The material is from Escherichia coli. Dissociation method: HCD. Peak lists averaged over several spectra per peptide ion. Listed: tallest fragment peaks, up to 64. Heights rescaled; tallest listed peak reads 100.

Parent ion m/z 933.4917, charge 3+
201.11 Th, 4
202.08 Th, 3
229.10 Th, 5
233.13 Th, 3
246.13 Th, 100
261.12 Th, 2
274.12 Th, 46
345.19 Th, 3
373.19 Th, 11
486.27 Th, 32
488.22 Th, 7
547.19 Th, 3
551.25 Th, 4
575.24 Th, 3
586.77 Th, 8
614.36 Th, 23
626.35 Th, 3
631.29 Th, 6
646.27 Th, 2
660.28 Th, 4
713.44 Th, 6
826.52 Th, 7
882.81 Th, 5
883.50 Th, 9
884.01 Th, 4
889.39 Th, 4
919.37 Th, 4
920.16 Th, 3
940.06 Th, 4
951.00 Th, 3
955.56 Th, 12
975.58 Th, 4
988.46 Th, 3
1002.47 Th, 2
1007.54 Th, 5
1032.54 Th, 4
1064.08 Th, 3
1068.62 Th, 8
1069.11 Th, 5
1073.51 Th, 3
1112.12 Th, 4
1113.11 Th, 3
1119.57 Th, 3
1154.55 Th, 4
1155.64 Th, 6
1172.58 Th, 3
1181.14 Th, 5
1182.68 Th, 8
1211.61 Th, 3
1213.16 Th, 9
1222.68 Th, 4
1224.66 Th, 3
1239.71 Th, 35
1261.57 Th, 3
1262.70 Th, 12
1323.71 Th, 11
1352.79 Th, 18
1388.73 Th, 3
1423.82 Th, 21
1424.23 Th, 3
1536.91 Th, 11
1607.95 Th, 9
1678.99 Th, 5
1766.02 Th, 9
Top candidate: C[+57.0215]IVDSSGEALSAALAIGN[+0.9840]IELVKPNQK 99%
PTMs: carbamidomethylation on C1 and deamidation on N18; Chemical formula: C120H204N32O42S; Share of listed intensity explained: 49%; Organism: Escherichia coli
Peak labels: a2+ at 246.13, b2+ at 274.12, a3+ at 345.19, b3+ at 373.19, y4+ at 486.27, b4+ at 488.22, b5+ at 575.24, y5+ at 614.36, y6+ at 713.44, y7+ at 826.52, y17++ at 884.01, b9+ at 919.37, y8+ at 955.56, y9+ at 1068.62, y21++ at 1069.11, y11-H2O+ at 1222.68, b13+ at 1261.57